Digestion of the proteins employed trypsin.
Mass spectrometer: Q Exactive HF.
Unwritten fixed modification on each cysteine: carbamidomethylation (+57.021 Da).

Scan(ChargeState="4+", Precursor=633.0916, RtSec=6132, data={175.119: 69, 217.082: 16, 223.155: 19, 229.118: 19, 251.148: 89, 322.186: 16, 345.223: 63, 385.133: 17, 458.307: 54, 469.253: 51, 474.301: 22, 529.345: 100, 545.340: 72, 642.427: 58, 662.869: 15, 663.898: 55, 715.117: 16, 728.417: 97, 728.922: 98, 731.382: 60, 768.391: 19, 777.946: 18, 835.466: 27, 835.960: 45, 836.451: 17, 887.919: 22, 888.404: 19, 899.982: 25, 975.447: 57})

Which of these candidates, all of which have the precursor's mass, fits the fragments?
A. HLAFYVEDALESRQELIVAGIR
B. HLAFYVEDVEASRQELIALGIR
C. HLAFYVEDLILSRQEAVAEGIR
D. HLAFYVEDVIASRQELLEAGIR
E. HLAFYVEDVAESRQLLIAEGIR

Option: B; peptide: HLAFYVEDVEASRQELIALGIR. Matched fragment ions of the b and y series: 10 for A, 16 for B, 10 for C, 11 for D and 11 for E.

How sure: firm
Labelled peaks:
| m/z | ion |
|---|---|
| 175.119 | y1 |
| 345.223 | y3 |
| 458.307 | y4 |
| 529.345 | y5 |
| 642.427 | y6 |
| 663.898 | y12++ |
| 728.417 | y13++ |
| 777.946 | y14++ |
| 835.466 | y15++ |
| 899.982 | y16++ |
| 251.148 | b2 |
| 322.186 | b3 |
| 469.253 | b4 |
| 731.382 | b6 |
| 975.447 | b8 |
| 887.919 | b15++ |
| 223.155 | a2 |
| 229.118 | int. VE |
| 728.922 | y13++ M+1 |
| 835.960 | y15++ M+1 |